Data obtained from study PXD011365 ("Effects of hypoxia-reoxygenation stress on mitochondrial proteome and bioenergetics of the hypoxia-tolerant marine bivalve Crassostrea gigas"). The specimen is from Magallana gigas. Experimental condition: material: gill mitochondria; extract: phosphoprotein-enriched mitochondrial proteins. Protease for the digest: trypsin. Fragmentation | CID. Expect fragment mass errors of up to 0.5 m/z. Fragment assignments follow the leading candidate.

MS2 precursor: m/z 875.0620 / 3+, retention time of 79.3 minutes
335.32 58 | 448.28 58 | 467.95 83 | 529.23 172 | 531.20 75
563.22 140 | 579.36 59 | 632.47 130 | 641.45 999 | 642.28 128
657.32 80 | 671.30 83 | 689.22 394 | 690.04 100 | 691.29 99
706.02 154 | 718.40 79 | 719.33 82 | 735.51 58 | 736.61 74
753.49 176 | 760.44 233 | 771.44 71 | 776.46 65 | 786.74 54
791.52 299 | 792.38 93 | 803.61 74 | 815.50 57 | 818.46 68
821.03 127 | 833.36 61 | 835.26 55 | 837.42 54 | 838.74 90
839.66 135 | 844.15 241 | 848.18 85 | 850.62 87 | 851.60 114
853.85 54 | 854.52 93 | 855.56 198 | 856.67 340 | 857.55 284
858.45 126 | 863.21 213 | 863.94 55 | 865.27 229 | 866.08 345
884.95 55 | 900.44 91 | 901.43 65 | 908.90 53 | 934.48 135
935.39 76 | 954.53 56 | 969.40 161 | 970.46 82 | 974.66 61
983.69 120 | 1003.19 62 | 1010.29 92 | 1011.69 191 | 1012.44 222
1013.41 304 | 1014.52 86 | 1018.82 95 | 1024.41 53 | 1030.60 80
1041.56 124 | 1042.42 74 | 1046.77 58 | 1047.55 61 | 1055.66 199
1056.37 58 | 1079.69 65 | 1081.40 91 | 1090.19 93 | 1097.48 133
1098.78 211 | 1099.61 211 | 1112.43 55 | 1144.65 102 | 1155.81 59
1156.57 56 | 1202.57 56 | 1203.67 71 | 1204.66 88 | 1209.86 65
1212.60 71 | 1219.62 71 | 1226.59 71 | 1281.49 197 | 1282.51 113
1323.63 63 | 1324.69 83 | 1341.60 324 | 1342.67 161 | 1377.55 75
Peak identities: 641.45 is y(10)²⁺, 1341.60 is b(14), 791.52 is y(13)²⁺, 1055.66 is y(19)²⁺, 855.56 is b(9) or y(14)²⁺, 1281.49 is y(10), 969.40 is y(7), 1342.67 is b(14) isotope, 706.02 is y(11)²⁺, 563.22 is y(4), 1097.48 is y(8), 1041.56 is b(11), 983.69 is y(17)²⁺, 1282.51 is y(10) isotope, 1144.65 is b(22)²⁺, 691.29 is y(5), 671.30 is b(14)²⁺, 970.46 is y(7) isotope, 1030.60 is b(20)²⁺, 657.32 is b(7), 1042.42 is b(11) isotope, 1219.62 is y(22)²⁺, 1212.60 is b(13), 818.46 is b(17)-H2O²⁺, 1323.63 is b(14)-H2O, 448.28 is y(3)
Putative peptide: LAQLSSGPTGEGNEPSQDYQDLC(+57.02)R at M+1 - 0.90
Modifications: carbamidomethylation on C23 | Formula: C107H168N32O43S | Explained intensity: 34% | Residues whose order the peaks leave open: L1-A2, Q3-S5, S6-G7, P8-E11, G12-N13, P15-S16, D18-Y19, C23-R24